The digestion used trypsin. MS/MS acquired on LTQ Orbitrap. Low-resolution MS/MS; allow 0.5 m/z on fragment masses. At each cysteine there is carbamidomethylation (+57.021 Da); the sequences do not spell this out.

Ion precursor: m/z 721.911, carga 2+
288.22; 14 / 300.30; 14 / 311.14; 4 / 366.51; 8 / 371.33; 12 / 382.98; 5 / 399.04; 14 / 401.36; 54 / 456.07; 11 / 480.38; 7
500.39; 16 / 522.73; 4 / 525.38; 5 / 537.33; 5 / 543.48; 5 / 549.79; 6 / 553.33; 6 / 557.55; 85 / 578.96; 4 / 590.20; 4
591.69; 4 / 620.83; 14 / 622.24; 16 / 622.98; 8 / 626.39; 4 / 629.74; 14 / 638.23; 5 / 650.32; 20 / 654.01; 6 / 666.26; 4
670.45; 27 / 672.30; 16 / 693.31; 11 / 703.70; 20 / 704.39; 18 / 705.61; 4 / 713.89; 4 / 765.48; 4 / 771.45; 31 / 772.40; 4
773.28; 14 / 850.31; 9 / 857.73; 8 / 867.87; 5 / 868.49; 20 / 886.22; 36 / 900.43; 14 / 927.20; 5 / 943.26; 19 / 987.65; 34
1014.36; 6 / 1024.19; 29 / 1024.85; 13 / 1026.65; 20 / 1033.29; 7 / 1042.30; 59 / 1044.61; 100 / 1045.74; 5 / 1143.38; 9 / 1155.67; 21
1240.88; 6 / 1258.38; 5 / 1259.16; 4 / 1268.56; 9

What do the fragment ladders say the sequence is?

Given a precursor m/z of 721.911 and a charge of 2+, the neutral mass equals 1441.807 Da.

y ions: C-terminus first, starting mass water plus a proton (19.018):
y2 288.22: +269.20 = tentatively L/I + R, order unknown
y3 401.36: +113.14 = L/I
y4 500.39: +99.03 = V
y5 557.55: +57.16 = G
y6 670.45: +112.90 = L/I
y7 771.45: +101.00 = T
y8 900.43: +128.98 = E
y9 987.65: +87.22 = S
y10 1044.61: +56.96 = G
Going from the last y ion to the whole peptide (MH+): 398.20 = a gap, not read here

b series, N-terminal residue first, counted from a proton (1.007):
b? 300.30: +299.29 = tentatively L/I + W, order unknown
b? 399.04: +98.74 = V
b? 456.07: +57.03 = G
b? 672.30: +216.23 = tentatively D + T, or E + S, order unknown
b? 773.28: +100.98 = T
b? 886.22: +112.94 = L/I
b? 943.26: +57.04 = G
b? 1042.30: +99.04 = V
b? 1155.67: +113.37 = L/I
b? 1268.56: +112.89 = L/I
Subtract the last b ion from the whole peptide (MH+, less water): 156.24 = R

What the steps support is <gap 299.29>VGSETLGVLLR; they leave the rest open. Any L could be I.

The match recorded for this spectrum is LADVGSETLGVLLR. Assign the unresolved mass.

LAD accounts for the 299.29 gap (calc. 299.148).
Its calculated mass is 1441.814 Da, and the precursor gives 1441.807.

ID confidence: 99%
Interpreted peaks:
y(2): 288.22
b(3): 300.30
a(4): 371.33
b(4): 399.04
y(3): 401.36
b(5): 456.07
y(4): 500.39
y(10)++: 522.73
b(6)-H2O: 525.38
y(5): 557.55
y(12)++: 629.74
y(6): 670.45
b(7): 672.30
y(7): 771.45
y(7) 13C: 772.40
b(8): 773.28
b(9)-H2O: 868.49
b(9): 886.22
y(8): 900.43
b(10): 943.26
y(9): 987.65
y(10)-H2O: 1026.65
b(11): 1042.30
y(10): 1044.61
y(10) 13C: 1045.74
b(12): 1155.67
b(13): 1268.56